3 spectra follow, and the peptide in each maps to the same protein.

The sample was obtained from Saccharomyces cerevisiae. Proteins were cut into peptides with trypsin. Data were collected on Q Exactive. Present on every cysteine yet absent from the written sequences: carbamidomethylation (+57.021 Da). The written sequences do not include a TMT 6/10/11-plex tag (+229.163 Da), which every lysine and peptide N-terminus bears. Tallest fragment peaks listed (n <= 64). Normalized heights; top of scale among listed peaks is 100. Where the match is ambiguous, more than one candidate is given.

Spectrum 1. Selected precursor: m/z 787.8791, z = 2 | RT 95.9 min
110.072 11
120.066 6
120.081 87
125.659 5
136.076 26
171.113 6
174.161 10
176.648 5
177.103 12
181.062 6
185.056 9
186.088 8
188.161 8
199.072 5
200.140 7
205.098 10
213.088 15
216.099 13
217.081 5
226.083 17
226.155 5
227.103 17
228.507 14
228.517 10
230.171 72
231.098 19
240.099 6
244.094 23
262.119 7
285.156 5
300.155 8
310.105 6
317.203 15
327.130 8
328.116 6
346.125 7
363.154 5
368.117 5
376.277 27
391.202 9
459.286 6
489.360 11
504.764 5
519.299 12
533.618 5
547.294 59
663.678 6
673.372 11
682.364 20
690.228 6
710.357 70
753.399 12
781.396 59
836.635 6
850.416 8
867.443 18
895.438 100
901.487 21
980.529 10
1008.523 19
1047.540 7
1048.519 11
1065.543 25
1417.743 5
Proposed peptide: STEYANLGFNET (99%)
Identified fragments:
ion	m/z
y1	120.066
imm(F)	120.081
imm(Y)	136.076
LG internal	171.113
GF-CO internal	177.103
AN internal	186.088
GF internal	205.098
NE-CO internal	216.099
NE-H2O internal	226.083
intact tag	230.171
y2-H2O	231.098
NE internal	244.094
FN internal	262.119
NLG internal	285.156
b1	317.203
y3-NH3	346.125
y3	363.154
a3	519.299
b3	547.294
a4	682.364
b4	710.357
a5	753.399
b5	781.396
a6	867.443
b6	895.438
a7	980.529
b7	1008.523
b8-H2O	1047.540
b8-NH3	1048.519
b8	1065.543

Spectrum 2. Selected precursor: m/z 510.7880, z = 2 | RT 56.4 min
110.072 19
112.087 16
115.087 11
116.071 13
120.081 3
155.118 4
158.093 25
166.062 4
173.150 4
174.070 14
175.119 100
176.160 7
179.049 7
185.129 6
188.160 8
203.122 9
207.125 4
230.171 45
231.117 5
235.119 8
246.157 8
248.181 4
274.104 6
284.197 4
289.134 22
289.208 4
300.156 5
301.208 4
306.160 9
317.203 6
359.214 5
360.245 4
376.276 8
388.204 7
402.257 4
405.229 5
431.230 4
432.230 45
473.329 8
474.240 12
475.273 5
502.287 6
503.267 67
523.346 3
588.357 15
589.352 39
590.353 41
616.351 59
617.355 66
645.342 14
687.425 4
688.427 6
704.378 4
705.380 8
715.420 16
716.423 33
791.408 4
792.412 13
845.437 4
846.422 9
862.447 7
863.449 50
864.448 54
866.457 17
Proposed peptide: SDAIVMR (99%)
Identified fragments:
ion	m/z
imm(R-NH3)	112.087
y1-NH3	158.093
y1	175.119
AI internal	185.129
VM-CO internal	203.122
intact tag	230.171
VM internal	231.117
AIV internal	284.197
y2-NH3	289.134
a1	289.208
DAI internal	300.156
y2	306.160
b1	317.203
y3-NH3	388.204
y3	405.229
b2	432.230
a3	475.273
b3	503.267
a4	588.357
y5	589.352
b4	616.351
a5	687.425
y6	704.378
b5	715.420

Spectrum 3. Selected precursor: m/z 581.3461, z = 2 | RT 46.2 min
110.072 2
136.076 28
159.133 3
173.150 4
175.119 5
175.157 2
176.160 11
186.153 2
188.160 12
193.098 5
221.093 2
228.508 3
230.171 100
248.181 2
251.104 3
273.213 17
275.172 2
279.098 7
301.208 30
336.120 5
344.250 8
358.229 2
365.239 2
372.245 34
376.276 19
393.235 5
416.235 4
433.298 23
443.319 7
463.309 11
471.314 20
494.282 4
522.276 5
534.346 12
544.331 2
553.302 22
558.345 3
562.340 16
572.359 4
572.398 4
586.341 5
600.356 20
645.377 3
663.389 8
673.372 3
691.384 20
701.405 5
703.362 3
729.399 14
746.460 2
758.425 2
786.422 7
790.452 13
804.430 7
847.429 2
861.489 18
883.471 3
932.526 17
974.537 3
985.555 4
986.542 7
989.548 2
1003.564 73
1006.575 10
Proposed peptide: AAVEEGK (99%)
Identified fragments:
ion	m/z
intact tag	230.171
a1	273.213
b1	301.208
a2	344.250
b2	372.245
y1	376.276
y2	433.298
a3	443.319
b3	471.314
y3-H2O	544.331
y3	562.340
a4	572.359
b4	600.356
y4-H2O	673.372
y4	691.384
a5	701.405
b5	729.399
a6	758.425
b6	786.422
y5	790.452
y6	861.489

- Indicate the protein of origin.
  Multifunctional protein URA2 (URA2, P07259).